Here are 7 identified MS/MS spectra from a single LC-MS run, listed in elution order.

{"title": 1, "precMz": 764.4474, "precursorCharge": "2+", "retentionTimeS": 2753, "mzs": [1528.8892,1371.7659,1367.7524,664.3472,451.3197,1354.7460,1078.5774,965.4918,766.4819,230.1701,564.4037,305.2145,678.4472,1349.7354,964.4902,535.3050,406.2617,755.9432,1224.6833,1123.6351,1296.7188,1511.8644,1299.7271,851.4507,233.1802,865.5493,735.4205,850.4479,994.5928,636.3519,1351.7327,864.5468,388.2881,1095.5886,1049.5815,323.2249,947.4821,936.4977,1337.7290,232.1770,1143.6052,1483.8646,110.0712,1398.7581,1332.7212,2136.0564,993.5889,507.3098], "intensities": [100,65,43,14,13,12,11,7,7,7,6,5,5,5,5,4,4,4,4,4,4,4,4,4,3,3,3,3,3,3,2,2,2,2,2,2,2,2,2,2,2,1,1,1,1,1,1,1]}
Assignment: (+304.21)-TEEVSNLK(+304.21)
Assignment confidence: 99%
Alternative assignments: none in contention
Theoretical neutral mass: 1526.8801 Da
Intensity explained: 17%
Bonds covered: 6 of 7
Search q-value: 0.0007
Stretches of unproven order: V4-S5
Fragment assignments: 305.2145 (intact tag), 406.2617 (b1), 451.3197 (y1), 507.3098 (a2), 535.3050 (b2), 564.4037 (y2), 636.3519 (a3), 664.3472 (b3), 678.4472 (y3), 850.4479 (b5), 864.5468 (y5), 936.4977 (a6), 964.4902 (b6), 993.5889 (y6)

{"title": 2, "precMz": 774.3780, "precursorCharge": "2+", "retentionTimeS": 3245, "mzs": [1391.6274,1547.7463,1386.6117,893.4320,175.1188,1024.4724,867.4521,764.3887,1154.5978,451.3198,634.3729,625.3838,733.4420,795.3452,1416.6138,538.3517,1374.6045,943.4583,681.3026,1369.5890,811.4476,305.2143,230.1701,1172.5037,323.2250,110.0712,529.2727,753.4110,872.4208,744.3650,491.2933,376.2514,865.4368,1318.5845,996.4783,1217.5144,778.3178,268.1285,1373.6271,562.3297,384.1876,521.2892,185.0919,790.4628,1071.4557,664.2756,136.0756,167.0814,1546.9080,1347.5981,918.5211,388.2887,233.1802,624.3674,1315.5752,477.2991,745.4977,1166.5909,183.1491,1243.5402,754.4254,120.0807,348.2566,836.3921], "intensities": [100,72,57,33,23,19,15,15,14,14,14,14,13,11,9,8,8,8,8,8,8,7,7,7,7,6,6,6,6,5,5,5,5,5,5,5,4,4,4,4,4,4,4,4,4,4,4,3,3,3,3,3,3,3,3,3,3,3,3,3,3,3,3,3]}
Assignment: (+304.21)-ATFENPMYDR
Assignment confidence: 99%
Alternative assignments: none in contention
Theoretical neutral mass: 1546.7411 Da
Intensity explained: 28%
Bonds covered: 6 of 9
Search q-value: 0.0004
Stretches of unproven order: P6-D9
Fragment assignments: 120.0807 (immonium F), 136.0756 (immonium Y), 175.1188 (y1), 305.2143 (intact tag), 348.2566 (a1), 376.2514 (b1), 477.2991 (b2), 624.3674 (b3), 664.2756 (y5-NH3), 681.3026 (y5), 753.4110 (b4), 778.3178 (y6-NH3), 795.3452 (y6), 867.4521 (b5), 1071.4557 (y8), 1172.5037 (y9), 1373.6271 (b9), 1547.7463 (precursor)

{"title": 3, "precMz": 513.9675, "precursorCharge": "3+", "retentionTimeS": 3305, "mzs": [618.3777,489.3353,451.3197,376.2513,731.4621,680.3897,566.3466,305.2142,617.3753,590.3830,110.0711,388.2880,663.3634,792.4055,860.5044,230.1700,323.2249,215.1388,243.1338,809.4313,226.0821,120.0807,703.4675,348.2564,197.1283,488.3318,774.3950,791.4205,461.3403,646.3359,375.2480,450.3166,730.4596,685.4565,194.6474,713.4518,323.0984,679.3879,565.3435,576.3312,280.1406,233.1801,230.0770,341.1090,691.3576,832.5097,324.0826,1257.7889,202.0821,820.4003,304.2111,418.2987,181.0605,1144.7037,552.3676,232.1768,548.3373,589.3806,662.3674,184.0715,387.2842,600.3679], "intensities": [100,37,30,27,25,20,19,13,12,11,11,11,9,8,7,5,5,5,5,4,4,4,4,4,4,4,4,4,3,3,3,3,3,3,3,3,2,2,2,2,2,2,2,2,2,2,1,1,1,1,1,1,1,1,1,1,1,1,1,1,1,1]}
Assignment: (+304.21)-ALELENDK(+304.21)
Assignment confidence: 99%
Alternative assignments: none in contention
Theoretical neutral mass: 1538.8801 Da
Intensity explained: 75%
Bonds covered: 7 of 7
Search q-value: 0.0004
Stretches of unproven order: none
Fragment assignments: 202.0821 (internal-ND-CO), 215.1388 (internal-LE-CO), 230.0770 (internal-ND), 243.1338 (internal-LE), 305.2142 (intact tag), 348.2564 (a1), 376.2513 (b1), 451.3197 (y1), 461.3403 (a2), 489.3353 (b2), 548.3373 (y2-H2O), 566.3466 (y2), 590.3830 (a3), 600.3679 (b3-H2O), 618.3777 (b3), 663.3634 (y3-NH3), 680.3897 (y3), 703.4675 (a4), 713.4518 (b4-H2O), 731.4621 (b4), 791.4205 (y4-H2O), 792.4055 (y4-NH3), 809.4313 (y4), 832.5097 (a5), 860.5044 (b5)

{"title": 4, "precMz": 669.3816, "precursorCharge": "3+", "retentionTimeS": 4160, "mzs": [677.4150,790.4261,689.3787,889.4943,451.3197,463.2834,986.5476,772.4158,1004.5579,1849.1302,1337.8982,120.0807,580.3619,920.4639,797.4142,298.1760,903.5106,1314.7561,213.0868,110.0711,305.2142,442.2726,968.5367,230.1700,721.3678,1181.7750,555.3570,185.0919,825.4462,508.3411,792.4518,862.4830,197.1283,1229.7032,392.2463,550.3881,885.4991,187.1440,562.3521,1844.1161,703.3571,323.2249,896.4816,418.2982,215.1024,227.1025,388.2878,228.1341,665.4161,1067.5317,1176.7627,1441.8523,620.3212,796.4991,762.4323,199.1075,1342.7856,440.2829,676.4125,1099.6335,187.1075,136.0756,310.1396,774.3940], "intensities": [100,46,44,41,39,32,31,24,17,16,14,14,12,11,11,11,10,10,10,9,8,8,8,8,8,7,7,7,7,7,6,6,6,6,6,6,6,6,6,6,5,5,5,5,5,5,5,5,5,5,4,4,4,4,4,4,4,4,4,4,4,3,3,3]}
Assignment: (+304.21)-SAPETLTLPDPEK(+304.21)
Assignment confidence: 99%
Alternative assignments: none in contention
Theoretical neutral mass: 2005.1229 Da
Intensity explained: 59%
Bonds covered: 10 of 12
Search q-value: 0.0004
Stretches of unproven order: P3-E4, P9-D10
Fragment assignments: 185.0919 (internal-PD-CO), 199.1075 (internal-PE-CO), 213.0868 (internal-PD), 227.1025 (internal-PE), 305.2142 (intact tag), 310.1396 (internal-PDP), 392.2463 (b1), 451.3197 (y1), 463.2834 (b2), 562.3521 (y2-H2O), 580.3619 (y2), 677.4150 (y3), 689.3787 (b4), 762.4323 (a5), 790.4261 (b5), 885.4991 (b6-H2O), 889.4943 (y5), 903.5106 (b6), 986.5476 (b7-H2O), 1004.5579 (b7), 1099.6335 (b8-H2O)

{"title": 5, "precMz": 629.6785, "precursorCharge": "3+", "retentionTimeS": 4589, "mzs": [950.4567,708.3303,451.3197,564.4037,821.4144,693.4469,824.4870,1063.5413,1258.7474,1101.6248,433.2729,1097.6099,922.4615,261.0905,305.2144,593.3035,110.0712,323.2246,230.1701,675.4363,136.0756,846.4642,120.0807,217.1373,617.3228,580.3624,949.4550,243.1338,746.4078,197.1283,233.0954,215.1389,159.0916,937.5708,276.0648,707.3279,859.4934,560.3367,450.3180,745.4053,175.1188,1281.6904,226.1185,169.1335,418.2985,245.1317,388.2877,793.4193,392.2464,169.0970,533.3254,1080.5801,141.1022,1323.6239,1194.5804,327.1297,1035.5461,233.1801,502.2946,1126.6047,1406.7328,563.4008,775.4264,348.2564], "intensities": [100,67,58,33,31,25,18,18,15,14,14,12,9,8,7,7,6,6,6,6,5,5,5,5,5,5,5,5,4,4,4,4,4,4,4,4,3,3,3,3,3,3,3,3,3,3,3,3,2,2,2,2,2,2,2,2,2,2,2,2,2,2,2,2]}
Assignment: (+304.21)-QC(+57.02)DLEIMEIK(+304.21)
Assignment confidence: 99%
Alternative assignments: none in contention
Theoretical neutral mass: 1886.0139 Da
Intensity explained: 73%
Bonds covered: 9 of 9
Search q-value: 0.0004
Stretches of unproven order: none
Fragment assignments: 215.1389 (internal-LE-CO), 217.1373 (internal-IM-CO), 233.0954 (internal-ME-CO), 243.1338 (internal-LE), 245.1317 (internal-IM), 261.0905 (internal-ME), 276.0648 (internal-C(+57.02)D), 305.2144 (intact tag), 433.2729 (b1), 451.3197 (y1), 564.4037 (y2), 593.3035 (b2), 675.4363 (y3-H2O), 693.4469 (y3), 708.3303 (b3), 793.4193 (a4), 821.4144 (b4), 824.4870 (y4), 922.4615 (a5), 937.5708 (y5), 950.4567 (b5), 1035.5461 (a6), 1063.5413 (b6), 1194.5804 (b7), 1323.6239 (b8)

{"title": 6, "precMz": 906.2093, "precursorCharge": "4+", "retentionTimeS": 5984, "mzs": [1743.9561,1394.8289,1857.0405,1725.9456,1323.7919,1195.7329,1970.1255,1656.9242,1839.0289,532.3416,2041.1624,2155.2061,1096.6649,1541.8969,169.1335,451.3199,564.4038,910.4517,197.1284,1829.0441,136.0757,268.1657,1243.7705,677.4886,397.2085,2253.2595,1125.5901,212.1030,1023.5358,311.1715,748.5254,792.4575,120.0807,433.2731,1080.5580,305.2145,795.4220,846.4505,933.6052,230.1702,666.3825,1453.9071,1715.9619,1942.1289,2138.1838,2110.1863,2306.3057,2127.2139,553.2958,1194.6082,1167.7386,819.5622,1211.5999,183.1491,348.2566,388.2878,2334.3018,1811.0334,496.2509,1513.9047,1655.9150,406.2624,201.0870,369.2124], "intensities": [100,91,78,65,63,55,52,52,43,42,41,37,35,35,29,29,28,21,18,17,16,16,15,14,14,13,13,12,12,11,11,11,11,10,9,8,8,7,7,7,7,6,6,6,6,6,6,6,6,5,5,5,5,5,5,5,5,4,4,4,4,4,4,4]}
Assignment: (+304.21)-TM(+15.99)LEDLGMDDEGDDDPVPLPNVNAAILK(+304.21)
Assignment confidence: 90%
Alternative assignments: none in contention
Theoretical neutral mass: 3620.8087 Da
Intensity explained: 16%
Bonds covered: 16 of 27
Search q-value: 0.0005
Stretches of unproven order: D9-V17, P18-L19, P20-V22
Fragment assignments: 305.2145 (intact tag), 406.2624 (b1), 451.3199 (y1), 553.2958 (b2), 564.4038 (y2), 666.3825 (b3), 677.4886 (y3), 748.5254 (y4), 795.4220 (b4), 819.5622 (y5), 846.4505 (b5-CH4SO), 910.4517 (b5), 933.6052 (y6), 1023.5358 (b6), 1080.5580 (b7), 1211.5999 (b8), 1243.7705 (y9), 1453.9071 (y11)

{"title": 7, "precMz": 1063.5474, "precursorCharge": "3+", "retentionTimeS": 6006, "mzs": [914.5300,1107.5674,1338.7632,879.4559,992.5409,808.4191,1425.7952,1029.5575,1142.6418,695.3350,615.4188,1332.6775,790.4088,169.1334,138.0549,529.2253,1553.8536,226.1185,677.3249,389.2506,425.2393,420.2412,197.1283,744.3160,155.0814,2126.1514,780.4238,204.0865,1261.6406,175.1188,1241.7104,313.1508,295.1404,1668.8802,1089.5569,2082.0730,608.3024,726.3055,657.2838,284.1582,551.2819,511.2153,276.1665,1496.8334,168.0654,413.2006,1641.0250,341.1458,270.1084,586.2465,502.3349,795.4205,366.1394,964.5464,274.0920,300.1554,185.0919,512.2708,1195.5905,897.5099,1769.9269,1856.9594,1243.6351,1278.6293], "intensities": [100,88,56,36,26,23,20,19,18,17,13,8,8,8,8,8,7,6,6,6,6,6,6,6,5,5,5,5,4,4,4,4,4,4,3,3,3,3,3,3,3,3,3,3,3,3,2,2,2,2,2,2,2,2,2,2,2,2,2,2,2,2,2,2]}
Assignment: (+304.21)-DMGSIALDPGASTDGASPVLDPSDLILTR
Assignment confidence: 99%
Alternative assignments: none in contention
Theoretical neutral mass: 3187.6243 Da
Intensity explained: 91%
Bonds covered: 25 of 28
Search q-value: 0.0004
Stretches of unproven order: P9-G10, P22-D24
Fragment assignments: 155.0814 (internal-PG), 169.1334 (internal-PV-CO), 175.1188 (y1), 185.0919 (internal-SP), 197.1283 (internal-PV), 226.1185 (internal-PGA), 270.1084 (internal-DPG), 276.1665 (y2), 284.1582 (internal-SPV), 300.1554 (internal-ALD), 313.1508 (internal-PGAS), 341.1458 (internal-DPGA), 389.2506 (y3), 413.2006 (internal-LDPS), 420.2412 (b1), 425.2393 (internal-PVLD), 502.3349 (y4), 529.2253 (internal-PGASTD), 551.2819 (b2), 608.3024 (b3), 615.4188 (y5), 677.3249 (b4-H2O), 695.3350 (b4), 780.4238 (a5), 790.4088 (b5-H2O), 808.4191 (b5), 879.4559 (b6), 897.5099 (y8-NH3), 914.5300 (y8), 964.5464 (a7), 992.5409 (b7), 1029.5575 (y9), 1089.5569 (b8-H2O), 1107.5674 (b8), 1142.6418 (y10), 1241.7104 (y11), 1243.6351 (b10-H2O), 1261.6406 (b10), 1332.6775 (b11), 1338.7632 (y12), 1425.7952 (y13), 1496.8334 (y14), 1553.8536 (y15), 1668.8802 (y16), 1769.9269 (y17), 1856.9594 (y18), 2082.0730 (y21)

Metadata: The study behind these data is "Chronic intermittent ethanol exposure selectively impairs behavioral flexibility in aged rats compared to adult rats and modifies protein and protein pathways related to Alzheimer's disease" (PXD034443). Organism of origin: Rattus norvegicus. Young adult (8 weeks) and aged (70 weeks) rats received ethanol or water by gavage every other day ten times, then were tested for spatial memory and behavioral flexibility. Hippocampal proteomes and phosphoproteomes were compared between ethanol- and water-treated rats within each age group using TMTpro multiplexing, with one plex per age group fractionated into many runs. Sample conditions: material: hippocampus; time: young adult (8 weeks old at start); tmt mix: ethanol gavage and water gavage rats; fraction: 20. Digestion protease: trypsin. The spectra were recorded on Q Exactive HF.